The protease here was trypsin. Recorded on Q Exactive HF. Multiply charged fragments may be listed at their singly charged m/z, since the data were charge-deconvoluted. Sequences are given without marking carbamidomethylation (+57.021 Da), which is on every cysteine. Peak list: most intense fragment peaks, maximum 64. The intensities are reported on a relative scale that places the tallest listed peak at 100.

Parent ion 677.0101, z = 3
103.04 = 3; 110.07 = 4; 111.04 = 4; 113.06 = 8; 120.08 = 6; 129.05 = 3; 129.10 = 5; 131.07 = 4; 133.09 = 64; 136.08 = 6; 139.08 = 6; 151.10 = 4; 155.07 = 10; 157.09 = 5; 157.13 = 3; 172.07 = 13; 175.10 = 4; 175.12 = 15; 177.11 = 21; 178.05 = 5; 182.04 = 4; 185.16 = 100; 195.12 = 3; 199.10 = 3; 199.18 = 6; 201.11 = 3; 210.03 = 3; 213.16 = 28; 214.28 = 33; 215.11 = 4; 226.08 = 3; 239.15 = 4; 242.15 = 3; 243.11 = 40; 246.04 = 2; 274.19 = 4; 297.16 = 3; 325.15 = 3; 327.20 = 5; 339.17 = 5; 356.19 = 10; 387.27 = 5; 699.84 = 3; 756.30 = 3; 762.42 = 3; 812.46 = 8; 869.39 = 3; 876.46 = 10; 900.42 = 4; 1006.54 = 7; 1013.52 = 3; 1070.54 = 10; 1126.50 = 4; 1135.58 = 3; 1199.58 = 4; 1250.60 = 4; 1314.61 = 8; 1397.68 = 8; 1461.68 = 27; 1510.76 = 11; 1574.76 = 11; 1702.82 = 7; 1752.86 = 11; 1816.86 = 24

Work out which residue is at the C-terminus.
R = arginine.

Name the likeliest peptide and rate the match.
LVNGAIFDEGHNEM(ox)VLVR 0.99

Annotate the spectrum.
110.07 is immonium H | 120.08 is immonium F | 172.07 is internal NG | 175.12 is y1 | 185.16 is a2 | 213.16 is b2 | 242.15 is internal GAI | 243.11 is internal NGA | 274.19 is y2 | 327.20 is b3 | 356.19 is internal NGAI | 387.27 is y3 | 762.42 is y6 | 812.46 is y7-CH4SO | 876.46 is y7 | 900.42 is y16-NH3 2+ | 1006.54 is y9-CH4SO | 1013.52 is y8 | 1070.54 is y9 | 1135.58 is y10-CH4SO | 1199.58 is y10 | 1250.60 is y11-CH4SO | 1314.61 is y11 | 1397.68 is y12-CH4SO | 1461.68 is y12 | 1510.76 is y13-CH4SO | 1574.76 is y13 | 1702.82 is y15 | 1752.86 is y16-CH4SO | 1816.86 is y16

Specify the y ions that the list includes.
y1, y2, y3, y6, y7, y8, y9, y10, y11, y12, y13, y15 and y16.

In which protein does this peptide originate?
GTP cyclohydrolase 1 (folE, Q55759), residues 95 to 112.

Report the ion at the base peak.
The ion observed at m/z 185.16 is a2. It represents the first 2 residues (LV), charge 1+, minus CO.